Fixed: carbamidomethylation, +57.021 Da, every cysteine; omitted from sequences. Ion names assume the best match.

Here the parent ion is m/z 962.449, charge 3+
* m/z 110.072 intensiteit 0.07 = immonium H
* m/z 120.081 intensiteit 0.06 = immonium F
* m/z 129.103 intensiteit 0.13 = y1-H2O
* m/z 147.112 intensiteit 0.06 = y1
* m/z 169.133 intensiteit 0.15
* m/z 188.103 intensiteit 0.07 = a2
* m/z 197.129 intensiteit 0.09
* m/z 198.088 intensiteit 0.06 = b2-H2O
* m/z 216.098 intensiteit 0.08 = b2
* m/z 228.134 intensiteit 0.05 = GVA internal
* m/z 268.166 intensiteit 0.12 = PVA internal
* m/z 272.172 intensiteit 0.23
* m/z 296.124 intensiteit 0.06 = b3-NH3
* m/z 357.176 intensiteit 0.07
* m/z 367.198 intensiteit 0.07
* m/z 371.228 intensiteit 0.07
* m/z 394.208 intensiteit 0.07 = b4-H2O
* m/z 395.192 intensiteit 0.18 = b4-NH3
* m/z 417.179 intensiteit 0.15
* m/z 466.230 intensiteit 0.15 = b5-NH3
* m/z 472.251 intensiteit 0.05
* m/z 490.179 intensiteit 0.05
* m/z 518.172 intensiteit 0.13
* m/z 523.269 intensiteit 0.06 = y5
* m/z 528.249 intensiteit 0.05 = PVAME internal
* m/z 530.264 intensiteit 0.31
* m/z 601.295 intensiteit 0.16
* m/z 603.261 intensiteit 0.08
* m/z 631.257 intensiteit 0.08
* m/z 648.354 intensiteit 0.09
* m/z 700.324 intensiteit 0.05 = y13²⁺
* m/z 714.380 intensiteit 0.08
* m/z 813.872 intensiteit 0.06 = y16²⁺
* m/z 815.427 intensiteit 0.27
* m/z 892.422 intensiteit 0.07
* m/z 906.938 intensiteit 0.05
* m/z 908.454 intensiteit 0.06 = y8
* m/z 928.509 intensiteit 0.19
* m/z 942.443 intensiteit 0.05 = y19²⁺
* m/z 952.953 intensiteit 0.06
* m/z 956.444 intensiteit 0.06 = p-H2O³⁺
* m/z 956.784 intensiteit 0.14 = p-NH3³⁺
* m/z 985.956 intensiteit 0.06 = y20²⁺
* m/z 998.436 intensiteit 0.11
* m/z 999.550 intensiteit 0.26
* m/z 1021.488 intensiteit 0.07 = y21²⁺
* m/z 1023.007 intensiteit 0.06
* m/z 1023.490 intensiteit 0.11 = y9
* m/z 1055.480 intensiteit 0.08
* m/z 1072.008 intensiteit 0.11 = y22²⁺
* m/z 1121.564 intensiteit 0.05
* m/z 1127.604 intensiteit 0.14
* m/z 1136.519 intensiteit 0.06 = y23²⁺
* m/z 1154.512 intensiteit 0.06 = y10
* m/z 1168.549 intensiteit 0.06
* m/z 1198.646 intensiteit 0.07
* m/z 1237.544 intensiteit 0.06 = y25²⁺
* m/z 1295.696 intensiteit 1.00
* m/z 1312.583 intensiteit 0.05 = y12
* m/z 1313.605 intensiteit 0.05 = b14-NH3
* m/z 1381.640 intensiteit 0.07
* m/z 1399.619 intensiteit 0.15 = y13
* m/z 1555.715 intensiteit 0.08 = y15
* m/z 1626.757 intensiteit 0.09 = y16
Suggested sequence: QSPVAMETASTGVAGVSSAMDHTFSTTSK
Estimated probability: 99%
Modifications: none; Organism: Homo sapiens; Measured neutral mass: 2884.325 Da; Stretches of unproven order: Q1-S2, P3-V4, A5-M6, T11-V13, G15-V16, S18-A19, H22-F24, S25-S28

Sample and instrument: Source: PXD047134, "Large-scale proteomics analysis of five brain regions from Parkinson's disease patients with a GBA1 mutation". The sample under study is from Homo sapiens. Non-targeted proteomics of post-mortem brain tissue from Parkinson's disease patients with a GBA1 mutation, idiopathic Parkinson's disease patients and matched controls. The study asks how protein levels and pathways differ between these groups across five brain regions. Sample details: material: brain tissue; clinical group: control. The protein sample was treated with trypsin for digestion. Note that the data were acquired on Q Exactive HF with HCD fragmentation.